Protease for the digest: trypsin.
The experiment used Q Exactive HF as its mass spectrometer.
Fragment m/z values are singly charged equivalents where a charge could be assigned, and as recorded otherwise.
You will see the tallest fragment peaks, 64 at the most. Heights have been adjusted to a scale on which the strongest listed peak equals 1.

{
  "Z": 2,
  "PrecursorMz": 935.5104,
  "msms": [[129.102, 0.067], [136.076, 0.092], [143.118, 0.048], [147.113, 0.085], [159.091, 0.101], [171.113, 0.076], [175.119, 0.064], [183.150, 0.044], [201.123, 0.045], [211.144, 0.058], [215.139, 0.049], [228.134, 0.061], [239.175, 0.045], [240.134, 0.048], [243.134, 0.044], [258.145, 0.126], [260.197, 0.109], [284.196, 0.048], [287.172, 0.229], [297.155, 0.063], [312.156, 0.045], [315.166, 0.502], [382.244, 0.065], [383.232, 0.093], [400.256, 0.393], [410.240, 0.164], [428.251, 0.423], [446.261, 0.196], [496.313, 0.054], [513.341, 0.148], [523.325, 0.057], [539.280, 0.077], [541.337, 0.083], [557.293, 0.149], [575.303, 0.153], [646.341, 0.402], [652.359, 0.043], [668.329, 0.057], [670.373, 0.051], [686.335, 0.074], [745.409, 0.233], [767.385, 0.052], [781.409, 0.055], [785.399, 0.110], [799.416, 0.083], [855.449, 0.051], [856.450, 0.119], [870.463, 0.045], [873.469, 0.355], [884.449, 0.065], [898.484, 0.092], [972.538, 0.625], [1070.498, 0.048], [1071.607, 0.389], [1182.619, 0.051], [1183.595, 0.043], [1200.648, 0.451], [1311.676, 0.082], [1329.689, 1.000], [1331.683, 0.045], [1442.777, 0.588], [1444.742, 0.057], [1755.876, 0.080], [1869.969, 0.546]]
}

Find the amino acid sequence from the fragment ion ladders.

Neutral precursor mass: 1869.006 Da, from m/z 935.5104 at charge 2+.

y ladder (C-terminus first), start = water + proton (19.018):
y1 147.113: +128.095 = K
y2 260.197: +113.084 = L/I
y? 446.261: +186.064 = a gap (could be W, or A + D, or E + G, in either order)
y? 575.303: +129.042 = E
y? 646.341: +71.038 = A
y? 745.409: +99.068 = V
y? 873.469: +128.060 = Q
y? 972.538: +99.069 = V
y? 1071.607: +99.069 = V
y? 1200.648: +129.041 = E
y? 1329.689: +129.041 = E
y? 1442.777: +113.088 = L/I
Beyond the last y ion, up to the whole peptide (MH+): 427.24 = a stretch of undetermined residues

b series, N-terminal residue first, counted from a proton (1.007):
b2 171.113: +170.106 = a gap (could be A + V, or G + L/I, in either order)
b3 258.145: +87.032 = S
b4 315.166: +57.021 = G
b5 428.251: +113.085 = L/I
b6 541.337: +113.086 = L/I
b7 670.373: +129.036 = E
b8 799.416: +129.043 = E
b9 898.484: +99.068 = V

These singly charged ions give only part of the sequence: <170.106>SGLLEEVVQVAE<186.064>LK. L stands for leucine or isoleucine, which have the same mass.

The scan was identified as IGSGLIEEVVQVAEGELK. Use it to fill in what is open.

170.106 = IG (calculated 170.106)
186.064 = GE (calculated 186.064)
Whole peptide: calculated 1869.010 Da, measured 1869.006.

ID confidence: 99%
Peak labels: 1329.689: y12+; 972.538: y9+; 1442.777: y13+; 315.166: b4+; 1200.648: y11+; 428.251: b5+; 646.341: y6+; 400.256: a5+; 1071.607: y10+; 873.469: y8+; 745.409: y7+; 287.172: a4+; 446.261: y4+; 410.240: b5-H2O+; 575.303: y5+; 557.293: y5-H2O+; 513.341: a6+; 258.145: b3+; 260.197: y2+; 898.484: b9+; 147.113: y1+; 541.337: b6+; 799.416: b8+; 1311.676: y12-H2O+; 171.113: b2+; 129.102: y1-H2O+; 297.155: b4-H2O+; 228.134: VQ internal; 523.325: b6-H2O+; 781.409: b8-H2O+; 670.373: b7+; 215.139: IE-CO internal; 240.134: b3-H2O+; 284.196: GLI internal; 143.118: a2+; 870.463: y17-NH3++; 243.134: IE internal